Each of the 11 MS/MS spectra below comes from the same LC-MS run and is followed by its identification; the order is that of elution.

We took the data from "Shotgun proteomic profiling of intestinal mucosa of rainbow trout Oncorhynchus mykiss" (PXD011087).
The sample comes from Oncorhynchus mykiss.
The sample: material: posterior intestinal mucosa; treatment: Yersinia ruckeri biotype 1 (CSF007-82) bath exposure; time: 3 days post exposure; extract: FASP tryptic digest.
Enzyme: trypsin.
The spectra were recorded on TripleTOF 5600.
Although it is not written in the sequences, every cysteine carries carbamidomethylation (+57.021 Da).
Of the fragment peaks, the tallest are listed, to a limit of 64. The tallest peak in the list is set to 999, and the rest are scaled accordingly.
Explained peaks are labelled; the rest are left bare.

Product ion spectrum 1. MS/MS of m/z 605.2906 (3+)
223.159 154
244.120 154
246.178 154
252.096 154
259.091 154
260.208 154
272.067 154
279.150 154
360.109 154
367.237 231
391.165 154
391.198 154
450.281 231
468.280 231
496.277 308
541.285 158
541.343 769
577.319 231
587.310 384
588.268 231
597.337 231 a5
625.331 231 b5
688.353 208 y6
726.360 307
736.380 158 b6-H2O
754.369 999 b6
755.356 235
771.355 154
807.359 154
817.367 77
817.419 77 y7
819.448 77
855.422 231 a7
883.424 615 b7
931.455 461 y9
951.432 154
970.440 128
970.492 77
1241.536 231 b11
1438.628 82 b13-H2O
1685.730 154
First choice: RPIEEEEGGEDKSPNK
Estimated probability: 90%
Explained intensity: 37%

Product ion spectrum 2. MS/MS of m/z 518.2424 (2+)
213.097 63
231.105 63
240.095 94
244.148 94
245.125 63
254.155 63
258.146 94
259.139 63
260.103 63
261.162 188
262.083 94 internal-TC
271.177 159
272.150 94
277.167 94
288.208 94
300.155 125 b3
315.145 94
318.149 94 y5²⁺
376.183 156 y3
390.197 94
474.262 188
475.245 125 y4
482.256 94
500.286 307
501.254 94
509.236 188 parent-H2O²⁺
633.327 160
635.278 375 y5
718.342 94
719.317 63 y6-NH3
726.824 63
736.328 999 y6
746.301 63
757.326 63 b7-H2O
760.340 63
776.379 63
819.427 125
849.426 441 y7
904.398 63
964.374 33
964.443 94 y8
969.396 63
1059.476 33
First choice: ADITCVDNK
Estimated probability: 99%
Explained intensity: 49%

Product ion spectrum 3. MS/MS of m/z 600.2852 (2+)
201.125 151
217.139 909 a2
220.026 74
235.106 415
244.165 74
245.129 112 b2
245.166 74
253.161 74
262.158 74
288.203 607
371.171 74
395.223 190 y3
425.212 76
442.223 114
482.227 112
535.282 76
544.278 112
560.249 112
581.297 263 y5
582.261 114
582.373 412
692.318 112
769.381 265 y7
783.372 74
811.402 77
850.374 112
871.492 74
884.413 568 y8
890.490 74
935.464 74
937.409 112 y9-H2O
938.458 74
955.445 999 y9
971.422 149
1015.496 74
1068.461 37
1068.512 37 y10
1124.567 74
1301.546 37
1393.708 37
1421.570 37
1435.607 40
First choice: MLADSTGEFTK
Estimated probability: 99%
Explained intensity: 47%

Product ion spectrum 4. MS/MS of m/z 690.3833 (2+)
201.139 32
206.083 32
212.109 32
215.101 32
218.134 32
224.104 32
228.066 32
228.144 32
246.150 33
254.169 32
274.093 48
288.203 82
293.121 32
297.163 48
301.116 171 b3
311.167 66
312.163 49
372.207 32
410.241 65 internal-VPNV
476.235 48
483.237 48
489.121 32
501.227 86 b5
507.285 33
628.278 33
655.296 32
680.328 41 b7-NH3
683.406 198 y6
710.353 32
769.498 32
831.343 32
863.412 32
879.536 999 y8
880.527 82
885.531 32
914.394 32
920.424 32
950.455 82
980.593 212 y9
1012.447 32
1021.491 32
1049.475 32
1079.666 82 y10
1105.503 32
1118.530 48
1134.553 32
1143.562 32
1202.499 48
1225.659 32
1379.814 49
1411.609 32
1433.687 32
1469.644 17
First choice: DGQVTPVPNVVVR
Estimated probability: 90%
Explained intensity: 51%

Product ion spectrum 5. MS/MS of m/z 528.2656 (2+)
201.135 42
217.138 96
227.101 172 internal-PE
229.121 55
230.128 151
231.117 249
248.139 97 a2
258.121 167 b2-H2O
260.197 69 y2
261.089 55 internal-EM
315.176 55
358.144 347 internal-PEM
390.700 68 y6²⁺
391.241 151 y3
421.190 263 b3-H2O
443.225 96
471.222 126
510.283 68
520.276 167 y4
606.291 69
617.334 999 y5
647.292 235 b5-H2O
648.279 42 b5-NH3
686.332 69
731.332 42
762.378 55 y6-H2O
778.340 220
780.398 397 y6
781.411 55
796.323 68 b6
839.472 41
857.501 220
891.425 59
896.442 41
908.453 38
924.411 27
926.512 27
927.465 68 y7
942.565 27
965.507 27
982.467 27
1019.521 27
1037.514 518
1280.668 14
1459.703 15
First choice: QFYPEMIK
Estimated probability: 99%
Explained intensity: 58%

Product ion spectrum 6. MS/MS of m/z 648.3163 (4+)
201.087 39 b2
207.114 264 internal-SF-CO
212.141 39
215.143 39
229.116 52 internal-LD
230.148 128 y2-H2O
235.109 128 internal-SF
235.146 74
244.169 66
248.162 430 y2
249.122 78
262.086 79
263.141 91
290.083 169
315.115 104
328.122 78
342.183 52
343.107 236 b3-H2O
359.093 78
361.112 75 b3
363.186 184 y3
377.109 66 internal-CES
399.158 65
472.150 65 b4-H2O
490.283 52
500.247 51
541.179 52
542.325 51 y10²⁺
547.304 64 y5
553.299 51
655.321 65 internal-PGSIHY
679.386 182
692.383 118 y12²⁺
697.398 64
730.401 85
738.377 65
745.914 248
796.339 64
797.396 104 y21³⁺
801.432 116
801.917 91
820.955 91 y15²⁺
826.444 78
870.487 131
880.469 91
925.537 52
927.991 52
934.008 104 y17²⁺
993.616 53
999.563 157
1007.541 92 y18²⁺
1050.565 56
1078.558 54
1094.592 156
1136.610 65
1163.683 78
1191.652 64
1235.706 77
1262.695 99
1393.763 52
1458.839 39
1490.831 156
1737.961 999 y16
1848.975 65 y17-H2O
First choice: EACESFEPGSIHYRPVAIALDTK
Estimated probability: 99%
Explained intensity: 48%

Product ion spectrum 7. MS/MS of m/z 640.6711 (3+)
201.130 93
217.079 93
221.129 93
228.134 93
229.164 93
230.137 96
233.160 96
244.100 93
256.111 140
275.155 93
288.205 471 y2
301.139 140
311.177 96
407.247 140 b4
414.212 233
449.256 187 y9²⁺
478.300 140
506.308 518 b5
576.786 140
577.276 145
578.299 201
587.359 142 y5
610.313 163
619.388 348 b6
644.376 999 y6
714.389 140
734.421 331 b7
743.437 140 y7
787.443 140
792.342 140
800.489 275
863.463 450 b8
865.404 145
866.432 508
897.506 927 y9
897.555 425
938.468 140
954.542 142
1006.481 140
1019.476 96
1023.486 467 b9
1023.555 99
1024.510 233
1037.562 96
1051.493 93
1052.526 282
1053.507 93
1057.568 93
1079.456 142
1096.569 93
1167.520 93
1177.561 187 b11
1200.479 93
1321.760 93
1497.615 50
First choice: HGIVVIDECPGVGIADIR
Estimated probability: 99%
Explained intensity: 47%

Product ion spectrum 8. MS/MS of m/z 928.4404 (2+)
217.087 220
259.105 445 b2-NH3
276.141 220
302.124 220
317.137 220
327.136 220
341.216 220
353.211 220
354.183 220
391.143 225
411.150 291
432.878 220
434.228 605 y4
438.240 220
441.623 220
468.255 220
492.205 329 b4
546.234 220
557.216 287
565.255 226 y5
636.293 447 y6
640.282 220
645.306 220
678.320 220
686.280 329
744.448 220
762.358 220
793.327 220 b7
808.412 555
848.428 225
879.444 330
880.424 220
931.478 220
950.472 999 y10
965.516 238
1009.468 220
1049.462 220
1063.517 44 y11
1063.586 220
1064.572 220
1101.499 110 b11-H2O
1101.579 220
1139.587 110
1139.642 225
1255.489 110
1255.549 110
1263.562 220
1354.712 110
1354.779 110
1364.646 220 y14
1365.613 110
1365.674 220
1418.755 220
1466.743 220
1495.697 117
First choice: FQDTTEALAAATAMTEGK
Estimated probability: 90%
Explained intensity: 27%

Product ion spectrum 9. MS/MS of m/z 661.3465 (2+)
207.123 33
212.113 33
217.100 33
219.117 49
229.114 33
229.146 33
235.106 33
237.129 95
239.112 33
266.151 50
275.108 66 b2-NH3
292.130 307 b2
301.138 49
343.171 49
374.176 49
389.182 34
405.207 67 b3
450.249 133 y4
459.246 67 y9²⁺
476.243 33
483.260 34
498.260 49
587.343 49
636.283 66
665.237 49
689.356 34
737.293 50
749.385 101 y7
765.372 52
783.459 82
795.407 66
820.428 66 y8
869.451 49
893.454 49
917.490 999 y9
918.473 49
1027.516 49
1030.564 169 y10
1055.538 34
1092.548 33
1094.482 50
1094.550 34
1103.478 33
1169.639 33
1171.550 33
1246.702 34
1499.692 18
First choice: YQIPALADAGFR
Estimated probability: 90%
Explained intensity: 54%

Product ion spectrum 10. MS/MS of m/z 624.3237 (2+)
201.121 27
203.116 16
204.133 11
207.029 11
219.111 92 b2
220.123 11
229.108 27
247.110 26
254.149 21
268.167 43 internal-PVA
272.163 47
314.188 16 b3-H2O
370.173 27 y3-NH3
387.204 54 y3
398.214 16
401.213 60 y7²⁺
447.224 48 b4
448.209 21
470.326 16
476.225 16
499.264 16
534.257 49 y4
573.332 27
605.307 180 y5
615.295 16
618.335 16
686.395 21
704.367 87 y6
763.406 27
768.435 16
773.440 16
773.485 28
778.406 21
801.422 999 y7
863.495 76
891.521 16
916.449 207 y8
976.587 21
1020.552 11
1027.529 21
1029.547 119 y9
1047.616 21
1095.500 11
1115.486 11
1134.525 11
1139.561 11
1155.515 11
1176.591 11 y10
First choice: AFLDPVAFPDR
Estimated probability: 99%
Explained intensity: 74%

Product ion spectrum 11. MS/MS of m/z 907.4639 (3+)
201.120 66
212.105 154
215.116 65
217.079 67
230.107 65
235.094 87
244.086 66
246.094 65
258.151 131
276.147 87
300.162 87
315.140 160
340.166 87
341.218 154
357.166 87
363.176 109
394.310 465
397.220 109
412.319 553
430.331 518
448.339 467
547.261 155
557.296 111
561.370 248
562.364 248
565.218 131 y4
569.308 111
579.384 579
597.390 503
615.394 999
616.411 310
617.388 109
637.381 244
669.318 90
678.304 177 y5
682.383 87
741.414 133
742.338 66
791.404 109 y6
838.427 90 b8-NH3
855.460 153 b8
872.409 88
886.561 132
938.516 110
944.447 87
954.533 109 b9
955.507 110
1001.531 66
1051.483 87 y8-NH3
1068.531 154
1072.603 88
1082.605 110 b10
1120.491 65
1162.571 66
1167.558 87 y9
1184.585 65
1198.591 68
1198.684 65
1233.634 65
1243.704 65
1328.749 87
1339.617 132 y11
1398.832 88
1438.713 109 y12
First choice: LGQSEVQLVQTVVDGVNYLIECEK
Estimated probability: 90%
Explained intensity: 12%